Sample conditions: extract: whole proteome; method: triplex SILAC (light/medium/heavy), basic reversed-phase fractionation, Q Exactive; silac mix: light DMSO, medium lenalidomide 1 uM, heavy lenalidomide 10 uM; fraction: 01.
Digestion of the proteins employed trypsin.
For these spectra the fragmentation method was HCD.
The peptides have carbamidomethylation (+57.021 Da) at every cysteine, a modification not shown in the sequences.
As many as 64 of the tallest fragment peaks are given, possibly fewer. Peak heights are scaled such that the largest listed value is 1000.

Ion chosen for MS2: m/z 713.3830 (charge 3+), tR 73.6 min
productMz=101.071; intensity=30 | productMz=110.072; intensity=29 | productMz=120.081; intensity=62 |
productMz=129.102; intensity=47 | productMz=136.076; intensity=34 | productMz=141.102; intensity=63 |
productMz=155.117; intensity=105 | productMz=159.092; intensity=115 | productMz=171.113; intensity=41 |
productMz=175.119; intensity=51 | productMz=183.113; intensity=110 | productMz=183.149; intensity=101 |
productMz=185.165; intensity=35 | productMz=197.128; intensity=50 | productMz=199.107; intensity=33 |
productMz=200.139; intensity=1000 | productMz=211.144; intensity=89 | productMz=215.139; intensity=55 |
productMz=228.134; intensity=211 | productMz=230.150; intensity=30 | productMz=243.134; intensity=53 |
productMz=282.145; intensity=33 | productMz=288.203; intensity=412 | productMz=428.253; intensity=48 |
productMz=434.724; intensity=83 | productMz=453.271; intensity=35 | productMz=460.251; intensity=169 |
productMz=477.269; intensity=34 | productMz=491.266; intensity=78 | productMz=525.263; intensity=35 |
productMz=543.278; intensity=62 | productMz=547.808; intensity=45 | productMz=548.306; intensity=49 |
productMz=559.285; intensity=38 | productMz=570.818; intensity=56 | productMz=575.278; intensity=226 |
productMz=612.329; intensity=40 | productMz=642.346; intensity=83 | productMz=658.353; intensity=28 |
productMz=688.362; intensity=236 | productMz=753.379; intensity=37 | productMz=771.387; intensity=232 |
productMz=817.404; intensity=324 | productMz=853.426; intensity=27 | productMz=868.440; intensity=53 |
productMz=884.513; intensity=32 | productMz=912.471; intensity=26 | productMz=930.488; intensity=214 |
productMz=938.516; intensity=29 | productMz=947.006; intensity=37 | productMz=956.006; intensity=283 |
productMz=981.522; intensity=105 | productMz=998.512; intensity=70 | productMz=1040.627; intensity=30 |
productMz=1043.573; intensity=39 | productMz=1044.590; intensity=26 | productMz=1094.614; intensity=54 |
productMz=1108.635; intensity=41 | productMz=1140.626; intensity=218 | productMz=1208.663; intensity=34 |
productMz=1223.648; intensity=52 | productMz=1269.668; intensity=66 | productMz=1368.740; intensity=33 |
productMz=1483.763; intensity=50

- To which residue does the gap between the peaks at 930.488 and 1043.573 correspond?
  gap=113.085; residue=leucine or isoleucine (L/I); residue mass=113.084

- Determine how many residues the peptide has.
  19 residues long.

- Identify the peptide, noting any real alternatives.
  NIPTTKDVEPLLEIDGDIR (confidence 0.99)

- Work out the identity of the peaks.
  171.113 int PT-CO | 175.119 y1 | 183.149 int IP-CO | 199.107 int PT | 200.139 a2 | 211.144 int IP | 215.139 int LE-CO | 228.134 b2 | 230.150 int TK | 243.134 int LE | 288.203 y2 | 428.253 int PTTK | 453.271 int EPLL | 460.251 y4 | 543.278 int PTTKD | 570.818 y10++ | 575.278 y5 | 642.346 int PTTKDV | 688.362 y6 | 753.379 b7-NH3 | 817.404 y7 | 912.471 y8-H2O | 930.488 y8 | 947.006 y17-H2O++ | 956.006 y17++ | 998.512 b9 | 1043.573 y9 | 1140.626 y10 | 1269.668 y11 | 1368.740 y12 | 1483.763 y13

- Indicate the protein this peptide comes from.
  Kinase D-interacting substrate of 220 kDa (KIDINS220, Q9ULH0), residues 1008 to 1026.

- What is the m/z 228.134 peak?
  m/z 228.134 is labelled b2, which refers to the first 2 residues (NI), charge 1+.

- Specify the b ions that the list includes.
  b2 and b9.